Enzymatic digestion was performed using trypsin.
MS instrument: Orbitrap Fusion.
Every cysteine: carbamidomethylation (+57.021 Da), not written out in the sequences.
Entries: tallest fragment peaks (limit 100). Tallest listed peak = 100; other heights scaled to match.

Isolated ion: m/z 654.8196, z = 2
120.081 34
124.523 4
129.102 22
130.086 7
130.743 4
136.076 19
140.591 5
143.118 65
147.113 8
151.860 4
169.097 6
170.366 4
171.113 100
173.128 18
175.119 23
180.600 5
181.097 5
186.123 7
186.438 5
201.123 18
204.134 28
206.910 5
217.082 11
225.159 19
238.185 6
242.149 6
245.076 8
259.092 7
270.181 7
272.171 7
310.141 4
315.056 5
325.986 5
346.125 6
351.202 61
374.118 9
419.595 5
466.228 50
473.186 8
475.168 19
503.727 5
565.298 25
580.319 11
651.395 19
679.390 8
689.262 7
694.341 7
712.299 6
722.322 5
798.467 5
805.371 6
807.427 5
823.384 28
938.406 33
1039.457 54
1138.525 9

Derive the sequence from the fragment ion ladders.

The precursor has m/z 654.8196 and charge 2+, which gives a neutral mass of 1307.625 Da.

For the y series, read from the C-terminus and start from water plus a proton (19.018):
y1 147.113: +128.095 = K
y2 204.134: +57.021 = G
y3 351.202: +147.068 = F
y4 466.228: +115.026 = D
y5 565.298: +99.070 = V
y6 694.341: +129.043 = E
y7 823.384: +129.043 = E
y8 938.406: +115.022 = D
y9 1039.457: +101.051 = T
y10 1138.525: +99.068 = V
Step from the final y ion to the whole peptide (MH+): 170.11 = a gap that could be A + V, or G + L/I

b ladder, starting at 1.007 for a proton, read from the N-terminus:
b2 171.113: +170.106 = a gap that could be A + V, or G + L/I
b3 270.181: +99.068 = V

So far the sequence reads (170.106 Da)VTDEEVDFGK, with masses in place of the unread parts.

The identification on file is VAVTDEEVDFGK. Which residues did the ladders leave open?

The gap of 170.106 is VA, calculated 170.106.
Total: 1307.625 Da calculated, 1307.625 Da from the precursor.

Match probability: 99%
Fragment matches:
147.113: y1
204.134: y2
351.202: y3
466.228: y4
565.298: y5
694.341: y6
823.384: y7
938.406: y8
1039.457: y9
1138.525: y10
171.113: b2
270.181: b3
129.102: y1-H2O
130.086: y1-NH3
186.123: y2-H2O
805.371: y7-H2O
143.118: a2
173.128: internal VT-CO
201.123: internal VT
217.082: internal TD
245.076: internal DE
259.092: internal EE
346.125: internal TDE
374.118: internal DEE
473.186: internal DEEV
475.168: internal TDEE
120.081: F immonium